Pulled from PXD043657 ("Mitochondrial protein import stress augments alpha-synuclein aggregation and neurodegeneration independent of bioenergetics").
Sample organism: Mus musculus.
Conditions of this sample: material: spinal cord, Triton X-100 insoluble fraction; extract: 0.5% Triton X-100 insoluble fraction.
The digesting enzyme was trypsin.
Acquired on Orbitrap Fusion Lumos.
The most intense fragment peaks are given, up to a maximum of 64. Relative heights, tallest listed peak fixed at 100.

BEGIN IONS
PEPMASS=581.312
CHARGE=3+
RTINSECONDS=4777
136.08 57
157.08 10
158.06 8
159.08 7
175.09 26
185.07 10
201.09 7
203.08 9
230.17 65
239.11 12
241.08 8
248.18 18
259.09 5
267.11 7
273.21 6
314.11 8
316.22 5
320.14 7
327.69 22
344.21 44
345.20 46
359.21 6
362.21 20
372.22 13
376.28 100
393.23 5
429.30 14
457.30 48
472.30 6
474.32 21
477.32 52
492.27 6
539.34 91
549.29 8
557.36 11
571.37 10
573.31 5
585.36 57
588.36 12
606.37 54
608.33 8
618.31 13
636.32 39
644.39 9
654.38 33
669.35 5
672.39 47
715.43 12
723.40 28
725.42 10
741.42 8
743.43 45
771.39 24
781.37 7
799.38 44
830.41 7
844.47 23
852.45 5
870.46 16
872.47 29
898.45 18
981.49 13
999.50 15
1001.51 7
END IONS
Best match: (tmt)-NLQSAEEW(ox)YK(tmt), 0.90
Mods: a TMT 6/10/11-plex tag on the N-terminus, oxidation on W8 and a TMT 6/10/11-plex tag on K10; Chemical formula: C73[13C]8H122N16[15N]2O24; Monoisotopic mass: 1740.9088 Da; Explained intensity: 59%; Backbone bonds with an ion: 9 of 9; Neutral mass: 1740.914 Da; Order not shown by the fragments: none
Explained peaks: 136.08 -> immonium Y; 159.08 -> int SA; 201.09 -> int AE; 230.17 -> cleaved tag; 241.08 -> int EE-H2O; 259.09 -> int EE; 316.22 -> a1; 344.21 -> b1; 376.28 -> y1; 429.30 -> a2; 457.30 -> b2; 539.34 -> y2; 557.36 -> a3; 585.36 -> b3; 644.39 -> a4; 654.38 -> b4-H2O; 672.39 -> b4; 715.43 -> a5; 723.40 -> y3-H2O; 725.42 -> b5-H2O; 741.42 -> y3; 743.43 -> b5; 844.47 -> a6; 852.45 -> y4-H2O; 870.46 -> y4; 872.47 -> b6; 981.49 -> y5-H2O; 999.50 -> y5; 1001.51 -> b7